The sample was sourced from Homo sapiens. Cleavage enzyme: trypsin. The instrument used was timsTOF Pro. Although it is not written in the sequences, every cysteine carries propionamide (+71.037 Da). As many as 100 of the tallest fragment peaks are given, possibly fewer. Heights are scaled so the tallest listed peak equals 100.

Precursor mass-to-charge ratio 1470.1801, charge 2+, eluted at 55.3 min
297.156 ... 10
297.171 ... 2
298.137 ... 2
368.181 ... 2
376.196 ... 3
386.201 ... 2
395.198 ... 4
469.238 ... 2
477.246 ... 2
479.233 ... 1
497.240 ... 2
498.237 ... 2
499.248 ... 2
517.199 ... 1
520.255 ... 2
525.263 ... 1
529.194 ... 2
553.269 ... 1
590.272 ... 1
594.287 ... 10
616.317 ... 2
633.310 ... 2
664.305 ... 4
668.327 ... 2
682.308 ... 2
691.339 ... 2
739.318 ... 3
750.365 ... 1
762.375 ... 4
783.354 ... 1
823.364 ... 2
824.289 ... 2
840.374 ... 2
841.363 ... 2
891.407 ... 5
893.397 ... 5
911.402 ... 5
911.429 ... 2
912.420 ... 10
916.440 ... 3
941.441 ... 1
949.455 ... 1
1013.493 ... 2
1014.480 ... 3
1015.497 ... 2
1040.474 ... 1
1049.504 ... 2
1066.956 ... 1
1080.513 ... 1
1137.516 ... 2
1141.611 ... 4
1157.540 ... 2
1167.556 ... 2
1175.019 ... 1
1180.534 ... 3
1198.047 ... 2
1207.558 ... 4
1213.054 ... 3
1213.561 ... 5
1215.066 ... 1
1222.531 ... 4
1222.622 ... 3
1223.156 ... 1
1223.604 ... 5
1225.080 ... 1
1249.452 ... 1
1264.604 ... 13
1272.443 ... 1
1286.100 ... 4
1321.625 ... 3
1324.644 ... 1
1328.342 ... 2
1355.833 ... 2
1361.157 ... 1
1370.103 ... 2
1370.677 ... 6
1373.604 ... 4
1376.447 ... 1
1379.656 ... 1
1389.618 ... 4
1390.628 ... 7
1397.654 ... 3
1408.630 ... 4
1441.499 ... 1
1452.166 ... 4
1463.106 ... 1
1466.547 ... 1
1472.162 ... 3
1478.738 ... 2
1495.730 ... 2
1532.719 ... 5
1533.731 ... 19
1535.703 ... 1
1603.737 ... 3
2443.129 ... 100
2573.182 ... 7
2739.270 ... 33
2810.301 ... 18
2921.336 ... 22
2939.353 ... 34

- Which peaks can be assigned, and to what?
  376.196 -> y3 +SNR, 477.246 -> y4 +T, 916.440 -> y8, 1013.493 -> y9 +P, 1167.556 -> y11 +PG, 1264.604 -> y12 +P, 1321.625 -> y13 +G, 1532.719 -> y16 +PGG, 1603.737 -> y17 +A, 2443.129 -> y26, 1286.100 -> y27^2 +Q, 2739.270 -> y29 +PA, 2810.301 -> y30 +A, 298.137 -> b3 +(+42.01)-SAP, 497.240 -> b5 +AQ, 594.287 -> b6 +P, 691.339 -> b7 +P, 762.375 -> b8 +A, 891.407 -> b9 +E, 1049.504 -> b11 +GT, 590.272 -> y5-H2O, 1213.054 -> y26-H2O^2, 1213.561 -> y26-NH3^2, 1361.157 -> y29-H2O^2, 479.233 -> b5-H2O, 1389.618 -> b15-H2O, 1390.628 -> b15-NH3, 469.238 -> a5, 2939.353 -> parent, 297.156 -> int(PAQ)

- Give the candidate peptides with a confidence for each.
  (+42.01)-SAPAQPPAEGTEGTAPGGGPPGPPPNMTSNR
Confidence: 0.99
Close rivals: none

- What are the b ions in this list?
  b3, b5, b6, b7, b8, b9 and b11.